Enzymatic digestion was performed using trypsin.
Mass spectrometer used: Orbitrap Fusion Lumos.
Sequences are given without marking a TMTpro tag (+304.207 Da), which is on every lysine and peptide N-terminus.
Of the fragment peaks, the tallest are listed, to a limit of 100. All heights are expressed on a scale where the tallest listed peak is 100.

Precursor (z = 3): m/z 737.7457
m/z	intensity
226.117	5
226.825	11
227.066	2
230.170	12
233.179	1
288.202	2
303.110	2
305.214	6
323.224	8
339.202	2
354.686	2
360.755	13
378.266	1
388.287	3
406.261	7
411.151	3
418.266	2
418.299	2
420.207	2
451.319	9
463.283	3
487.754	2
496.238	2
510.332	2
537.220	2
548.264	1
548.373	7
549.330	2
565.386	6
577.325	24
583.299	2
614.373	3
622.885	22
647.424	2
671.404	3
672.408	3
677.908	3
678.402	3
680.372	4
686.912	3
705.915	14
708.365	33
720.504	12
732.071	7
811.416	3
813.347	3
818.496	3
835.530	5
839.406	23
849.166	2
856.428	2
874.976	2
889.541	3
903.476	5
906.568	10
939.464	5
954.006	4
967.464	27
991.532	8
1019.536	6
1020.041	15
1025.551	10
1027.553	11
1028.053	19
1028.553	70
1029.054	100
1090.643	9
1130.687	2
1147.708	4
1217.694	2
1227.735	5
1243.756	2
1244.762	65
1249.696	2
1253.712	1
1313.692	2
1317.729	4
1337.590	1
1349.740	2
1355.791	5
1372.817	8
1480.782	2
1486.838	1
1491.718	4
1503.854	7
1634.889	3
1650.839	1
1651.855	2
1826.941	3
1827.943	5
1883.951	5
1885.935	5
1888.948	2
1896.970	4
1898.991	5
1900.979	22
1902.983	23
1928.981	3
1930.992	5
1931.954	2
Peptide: TGNMMQPQLADKIR
Confidence: 99%
Next best: none close
Modifications: only the fixed ones
Elemental formula: C82[13C]14H165N23[15N]4O27S2
Mass error: -0.4 ppm
Share of listed intensity explained: 43%
Backbone bonds with an ion: 12 of 13
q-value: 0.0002
Observed mass: 2210.215 Da
Stretches of unproven order: I13-R14
Fragment ions:
1244.76,y8
708.37,b4
967.46,b6
577.33,b3
839.41,b5
622.89,y8++
360.76,y3++
720.50,y3
906.57,y5
1372.82,y9
1503.85,y10
406.26,b1
732.07,precursor-NH3+++
305.21,intact tag
1227.74,y8-NH3
939.46,a6
226.12,internal QP
1355.79,y9-NH3
835.53,y4
1147.71,y7
954.01,b12-NH3++
680.37,a4
1491.72,b11
463.28,b2
889.54,y5-NH3
614.37,y8-NH3++
818.50,y4-NH3
811.42,a5
686.91,y9++
1634.89,y11
678.40,y9-NH3++
677.91,y9-H2O++
288.20,y2
418.27,y4++
303.11,internal GNM
339.20,internal PQL
549.33,a3
510.33,y6++
874.98,y12++
1130.69,y7-NH3
378.27,a1
1486.84,y10-NH3